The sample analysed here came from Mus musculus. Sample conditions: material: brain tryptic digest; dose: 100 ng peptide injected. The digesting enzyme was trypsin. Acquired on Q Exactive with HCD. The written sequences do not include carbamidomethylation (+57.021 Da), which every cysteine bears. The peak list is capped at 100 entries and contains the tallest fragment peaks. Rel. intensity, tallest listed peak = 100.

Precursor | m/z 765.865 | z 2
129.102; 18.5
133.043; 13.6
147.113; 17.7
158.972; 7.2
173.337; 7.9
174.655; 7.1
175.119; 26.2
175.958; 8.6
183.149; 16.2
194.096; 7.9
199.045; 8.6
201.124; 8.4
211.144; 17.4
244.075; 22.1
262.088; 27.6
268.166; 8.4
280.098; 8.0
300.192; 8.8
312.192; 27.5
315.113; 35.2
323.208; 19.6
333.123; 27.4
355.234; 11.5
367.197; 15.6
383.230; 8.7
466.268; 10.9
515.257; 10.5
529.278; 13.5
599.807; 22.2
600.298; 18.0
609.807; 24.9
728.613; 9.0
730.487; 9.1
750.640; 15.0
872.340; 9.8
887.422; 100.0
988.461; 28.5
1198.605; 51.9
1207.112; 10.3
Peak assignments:
y1 175.119
y4 529.278
y8 887.422
y9 988.461
y11 1198.605
y11(2+) 599.807
b2 262.088
b3 333.123
b2-H2O 244.075
b3-H2O 315.113
a1 133.043
internal PL-CO 183.149
internal PL 211.144
internal PLT 312.192
internal TAPL 383.230
Proposed sequence: CTAPLTPSSSPEQR (prob. 0.90)
Modified residues: only the fixed ones
Monoisotopic mass: 1529.7144 Da
Intensity explained: 61%
Bonds covered: 6 of 13
Protein match: Serine/threonine-protein phosphatase 6 regulatory subunit 3 (Ppp6r3, Q922D4)
Residues: 815-828
Species: Mus musculus
Order not fixed by the main ion series: C1-T2, P4-L5, P7-S10, P11-Q13